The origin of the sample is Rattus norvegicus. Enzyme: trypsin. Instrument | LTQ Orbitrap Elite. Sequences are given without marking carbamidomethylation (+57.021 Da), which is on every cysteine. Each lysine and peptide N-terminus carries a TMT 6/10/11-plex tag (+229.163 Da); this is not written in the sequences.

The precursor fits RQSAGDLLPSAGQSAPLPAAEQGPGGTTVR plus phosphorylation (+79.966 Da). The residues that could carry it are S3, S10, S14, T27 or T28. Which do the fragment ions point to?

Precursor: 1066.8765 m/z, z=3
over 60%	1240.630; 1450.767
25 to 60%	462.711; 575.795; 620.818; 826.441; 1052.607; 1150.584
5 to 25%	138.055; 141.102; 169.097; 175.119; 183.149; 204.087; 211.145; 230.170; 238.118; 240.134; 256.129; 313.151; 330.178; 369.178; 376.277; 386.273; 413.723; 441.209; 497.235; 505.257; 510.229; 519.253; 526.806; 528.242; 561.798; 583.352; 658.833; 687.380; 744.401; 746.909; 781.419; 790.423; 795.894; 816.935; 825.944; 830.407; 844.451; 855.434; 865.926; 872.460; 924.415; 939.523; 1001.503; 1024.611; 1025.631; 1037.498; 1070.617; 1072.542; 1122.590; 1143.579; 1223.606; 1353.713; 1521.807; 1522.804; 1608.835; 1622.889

Looking at b_6^2 at 462.711, b_8^2 at 575.795 and b_8 at 1150.584, the match is with S3, not with S10. Evidence: b_6^2 at 462.711, b_8^2 at 575.795 and b_8 at 1150.584. Fits S3. Does not fit S14. Modification at S3 explains b_6^2 at 462.711, y_13 at 1240.630 and y_15 at 1450.767; modification at T27 does not. Modified at S3: RQS[+79.9663]AGDLLPSAGQSAPLPAAEQGPGGTTVR.

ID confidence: very high
Annotation: 141.10 AP-CO internal, 169.10 AP internal, 175.12 y_1, 183.15 LP-CO internal, 211.15 LP internal, 230.17 whole tag, 238.12 PSA-H2O internal, 240.13 PAA internal, 256.13 PSA internal, 313.15 PSAG internal, 369.18 PAAE internal, 386.27 b_1, 413.72 b_6-H3PO4^2, 441.21 PSAGQ internal, 462.71 b_6^2, 497.24 PAAEQ internal, 519.25 b_7^2, 526.81 b_8-H3PO4^2, 528.24 PSAGQS internal, 575.80 b_8^2, 583.35 b_3-H3PO4, 620.82 y_13^2, 658.83 b_10-H2O^2, 687.38 y_7, 744.40 y_8, 746.91 b_13-H3PO4^2, 790.42 b_14-H3PO4^2, 795.89 b_13^2, 825.94 b_15-H3PO4^2, 826.44 b_6-H3PO4, 830.41 b_14-H2O^2, 855.43 y_9-NH3, 865.93 b_15-H2O^2, 872.46 y_9, 924.42 b_6, 939.52 b_7-H3PO4, 1001.50 y_10, 1037.50 b_7, 1052.61 b_8-H3PO4, 1072.54 y_11, 1122.59 a_8, 1143.58 y_12, 1150.58 b_8, 1223.61 y_13-NH3, 1240.63 y_13, 1353.71 y_14, 1450.77 y_15, 1521.81 y_16, 1522.80 y_16 M+1, 1608.84 y_17